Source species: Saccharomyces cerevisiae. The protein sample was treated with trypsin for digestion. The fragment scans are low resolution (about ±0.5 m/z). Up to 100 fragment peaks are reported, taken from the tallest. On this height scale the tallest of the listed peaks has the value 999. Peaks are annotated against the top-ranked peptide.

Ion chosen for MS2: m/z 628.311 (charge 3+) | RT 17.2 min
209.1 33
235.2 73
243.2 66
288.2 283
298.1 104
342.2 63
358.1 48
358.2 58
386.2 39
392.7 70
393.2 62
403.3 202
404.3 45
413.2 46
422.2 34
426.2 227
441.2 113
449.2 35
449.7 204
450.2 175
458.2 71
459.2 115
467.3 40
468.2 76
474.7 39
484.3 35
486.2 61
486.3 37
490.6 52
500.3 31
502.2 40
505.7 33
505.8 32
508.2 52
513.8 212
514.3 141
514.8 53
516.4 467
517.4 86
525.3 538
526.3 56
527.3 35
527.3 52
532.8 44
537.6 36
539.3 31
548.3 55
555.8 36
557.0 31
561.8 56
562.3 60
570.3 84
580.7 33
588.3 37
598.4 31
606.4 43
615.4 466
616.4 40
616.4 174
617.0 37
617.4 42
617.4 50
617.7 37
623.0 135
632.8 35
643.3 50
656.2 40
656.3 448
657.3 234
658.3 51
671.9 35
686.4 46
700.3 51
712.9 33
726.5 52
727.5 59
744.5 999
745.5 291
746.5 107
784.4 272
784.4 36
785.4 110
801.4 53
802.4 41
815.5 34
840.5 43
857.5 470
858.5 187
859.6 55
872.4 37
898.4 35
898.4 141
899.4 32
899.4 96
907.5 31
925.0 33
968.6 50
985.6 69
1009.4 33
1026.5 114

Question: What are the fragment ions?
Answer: 744.5 y6, 525.3 b4, 857.5 y7, 516.4 y4, 615.4 y5, 656.3 b5, 745.5 y6 isotope, 288.2 y2, 784.4 b6, 657.3 b5 isotope, 426.2 b3, 513.8 b8^2, 449.7 b7^2, 403.3 y3, 858.5 y7 isotope, 898.4 b7, 1026.5 b8, 298.1 b2, 517.4 y4 isotope, 570.3 b9^2, 985.6 y8, 526.3 b4 isotope, 508.2 b4-17, 726.5 y6-18, 404.3 y3 isotope, 616.4 y5 isotope, 899.4 b7 isotope

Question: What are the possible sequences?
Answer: HC[+57.0215]QVMQNQLEVIDLR (prob. 99%)

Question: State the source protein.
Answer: Target of rapamycin complex 1 subunit KOG1 (KOG1, P38873), residues 870 to 884.

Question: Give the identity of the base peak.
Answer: Peak at m/z 744.5, assigned y6: the last 6 residues (EVIDLR), charge 1+.